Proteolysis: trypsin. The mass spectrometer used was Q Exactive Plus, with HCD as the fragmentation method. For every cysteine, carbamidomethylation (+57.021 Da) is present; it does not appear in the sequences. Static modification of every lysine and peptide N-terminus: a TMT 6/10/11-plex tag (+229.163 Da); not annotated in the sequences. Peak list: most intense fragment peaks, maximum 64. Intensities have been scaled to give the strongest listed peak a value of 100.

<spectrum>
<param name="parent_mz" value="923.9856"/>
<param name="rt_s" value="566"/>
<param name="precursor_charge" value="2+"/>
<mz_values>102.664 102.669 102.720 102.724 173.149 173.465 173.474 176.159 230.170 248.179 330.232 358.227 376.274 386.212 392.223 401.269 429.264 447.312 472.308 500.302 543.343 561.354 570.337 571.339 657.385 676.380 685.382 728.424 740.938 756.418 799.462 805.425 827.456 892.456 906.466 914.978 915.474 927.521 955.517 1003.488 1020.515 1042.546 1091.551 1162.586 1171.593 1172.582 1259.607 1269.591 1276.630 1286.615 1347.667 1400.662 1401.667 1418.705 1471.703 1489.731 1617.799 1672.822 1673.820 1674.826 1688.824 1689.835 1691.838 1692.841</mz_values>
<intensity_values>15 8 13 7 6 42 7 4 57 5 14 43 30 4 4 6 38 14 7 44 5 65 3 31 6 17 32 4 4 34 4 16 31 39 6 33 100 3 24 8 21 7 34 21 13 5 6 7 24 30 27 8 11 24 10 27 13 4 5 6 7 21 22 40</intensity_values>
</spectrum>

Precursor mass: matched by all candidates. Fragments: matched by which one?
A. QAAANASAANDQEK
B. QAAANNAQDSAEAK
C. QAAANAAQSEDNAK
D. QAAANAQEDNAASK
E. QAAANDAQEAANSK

Best fit: C

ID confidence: 0.99
Identified fragments:
376.274  y1
447.312  y2
561.354  y3
676.380  y4
805.425  y5
892.456  y6
1020.515  y7
1091.551  y8
1162.586  y9
1276.630  y10
1347.667  y11
1418.705  y12
1489.731  y13
358.227  b1
429.264  b2
500.302  b3
571.339  b4
685.382  b5
756.418  b6
827.456  b7
955.517  b8
1042.546  b9
1171.593  b10
1286.615  b11
1400.662  b12
1471.703  b13
543.343  y3-H2O
1003.488  y7-NH3
1259.607  y10-NH3
1401.667  y12-NH3
1269.591  b11-NH3
330.232  a1
401.269  a2
472.308  a3
657.385  a5
728.424  a6
799.462  a7
927.521  a8
914.978  prec-H2O++
915.474  prec-NH3++
230.170  whole tag